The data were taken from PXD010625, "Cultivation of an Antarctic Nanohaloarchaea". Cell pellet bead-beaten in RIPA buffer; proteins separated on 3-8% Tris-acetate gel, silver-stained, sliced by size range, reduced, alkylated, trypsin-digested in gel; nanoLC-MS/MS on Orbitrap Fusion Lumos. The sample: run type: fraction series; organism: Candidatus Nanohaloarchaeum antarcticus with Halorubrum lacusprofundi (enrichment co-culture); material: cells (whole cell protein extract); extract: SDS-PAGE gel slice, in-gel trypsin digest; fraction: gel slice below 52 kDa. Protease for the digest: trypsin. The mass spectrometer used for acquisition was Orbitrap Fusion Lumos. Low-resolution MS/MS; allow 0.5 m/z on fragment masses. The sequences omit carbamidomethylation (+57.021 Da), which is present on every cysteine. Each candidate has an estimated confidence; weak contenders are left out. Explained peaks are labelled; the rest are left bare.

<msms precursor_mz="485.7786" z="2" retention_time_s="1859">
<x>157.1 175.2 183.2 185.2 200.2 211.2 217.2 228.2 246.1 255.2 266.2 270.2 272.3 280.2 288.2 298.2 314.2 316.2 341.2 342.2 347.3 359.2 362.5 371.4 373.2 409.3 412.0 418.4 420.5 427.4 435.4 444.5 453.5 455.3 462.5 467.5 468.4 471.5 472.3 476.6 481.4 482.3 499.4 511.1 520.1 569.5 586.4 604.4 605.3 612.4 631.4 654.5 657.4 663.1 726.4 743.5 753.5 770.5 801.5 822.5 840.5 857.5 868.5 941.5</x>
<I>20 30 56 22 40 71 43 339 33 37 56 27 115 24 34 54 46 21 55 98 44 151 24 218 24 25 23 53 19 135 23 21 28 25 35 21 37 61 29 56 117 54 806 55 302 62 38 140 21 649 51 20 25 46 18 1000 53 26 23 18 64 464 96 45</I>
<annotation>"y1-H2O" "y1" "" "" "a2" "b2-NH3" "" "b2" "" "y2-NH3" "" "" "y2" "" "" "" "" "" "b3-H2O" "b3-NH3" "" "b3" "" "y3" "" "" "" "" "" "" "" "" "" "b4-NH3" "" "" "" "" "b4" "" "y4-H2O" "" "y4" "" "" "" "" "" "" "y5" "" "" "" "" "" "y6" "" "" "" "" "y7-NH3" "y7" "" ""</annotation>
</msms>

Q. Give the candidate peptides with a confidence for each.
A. {"LNMIQVPR": "secure"}